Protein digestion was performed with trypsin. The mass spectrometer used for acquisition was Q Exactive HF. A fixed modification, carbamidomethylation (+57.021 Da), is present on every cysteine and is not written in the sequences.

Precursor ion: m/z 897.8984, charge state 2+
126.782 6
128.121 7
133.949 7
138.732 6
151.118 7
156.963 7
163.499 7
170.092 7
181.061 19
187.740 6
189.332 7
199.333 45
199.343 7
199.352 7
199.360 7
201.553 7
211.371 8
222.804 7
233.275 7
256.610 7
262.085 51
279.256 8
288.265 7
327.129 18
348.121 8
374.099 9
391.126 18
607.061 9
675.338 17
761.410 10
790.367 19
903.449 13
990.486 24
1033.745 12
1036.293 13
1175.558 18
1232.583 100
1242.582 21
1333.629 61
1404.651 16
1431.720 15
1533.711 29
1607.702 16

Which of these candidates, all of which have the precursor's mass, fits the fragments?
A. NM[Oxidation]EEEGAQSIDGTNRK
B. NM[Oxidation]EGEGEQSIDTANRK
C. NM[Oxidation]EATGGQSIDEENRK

Result: C, NM[Oxidation]EATGGQSIDEENRK. How many b and y ions does each candidate match? 4 for A, 4 for B and 11 for C.

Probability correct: 0.99
Fragment annotation: [(262.085, "b2"), (327.129, "b3-CH4SO"), (348.121, "internal-M[Oxidation]EA"), (374.099, "b3-NH3"), (391.126, "b3"), (675.338, "y5"), (790.367, "y6"), (903.449, "y7"), (990.486, "y8"), (1175.558, "y10"), (1232.583, "y11"), (1333.629, "y12"), (1404.651, "y13"), (1533.711, "y14")]